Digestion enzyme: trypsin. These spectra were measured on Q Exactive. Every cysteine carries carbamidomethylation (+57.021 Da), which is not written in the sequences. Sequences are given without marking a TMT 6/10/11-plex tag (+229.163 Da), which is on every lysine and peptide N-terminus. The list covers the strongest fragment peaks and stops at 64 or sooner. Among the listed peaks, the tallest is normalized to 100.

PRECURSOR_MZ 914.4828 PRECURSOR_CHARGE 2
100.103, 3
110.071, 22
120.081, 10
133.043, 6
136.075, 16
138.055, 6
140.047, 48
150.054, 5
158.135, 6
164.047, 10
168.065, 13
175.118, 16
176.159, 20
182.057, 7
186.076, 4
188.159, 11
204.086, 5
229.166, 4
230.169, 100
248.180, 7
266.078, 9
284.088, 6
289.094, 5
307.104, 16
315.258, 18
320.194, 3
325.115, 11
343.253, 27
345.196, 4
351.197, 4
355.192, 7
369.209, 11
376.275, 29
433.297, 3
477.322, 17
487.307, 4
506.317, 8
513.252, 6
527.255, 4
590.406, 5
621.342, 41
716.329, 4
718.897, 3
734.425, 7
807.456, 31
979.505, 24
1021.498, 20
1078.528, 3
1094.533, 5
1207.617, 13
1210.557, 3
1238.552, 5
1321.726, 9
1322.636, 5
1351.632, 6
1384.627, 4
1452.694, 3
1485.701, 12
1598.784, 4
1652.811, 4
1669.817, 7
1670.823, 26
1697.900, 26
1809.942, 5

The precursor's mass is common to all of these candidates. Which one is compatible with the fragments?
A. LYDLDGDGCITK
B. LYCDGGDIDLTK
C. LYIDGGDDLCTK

Best fit: A
Matched fragment ions of the b and y series: 18 for A, 10 for B and 11 for C.

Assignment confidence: 0.99
Assignments: 376.275 [y(1)], 477.322 [y(2)], 590.406 [y(3)], 807.456 [y(5)], 979.505 [y(7)], 1094.533 [y(8)], 1207.617 [y(9)], 1322.636 [y(10)], 1485.701 [y(11)], 343.253 [b(1)], 506.317 [b(2)], 621.342 [b(3)], 734.425 [b(4)], 1021.498 [b(7)], 1078.528 [b(8)], 1238.552 [b(9)], 1351.632 [b(10)], 1452.694 [b(11)], 315.258 [a(1)], 1210.557 [a(9)], 133.043 [immonium C(cam)], 136.075 [immonium Y], 230.169 [intact tag]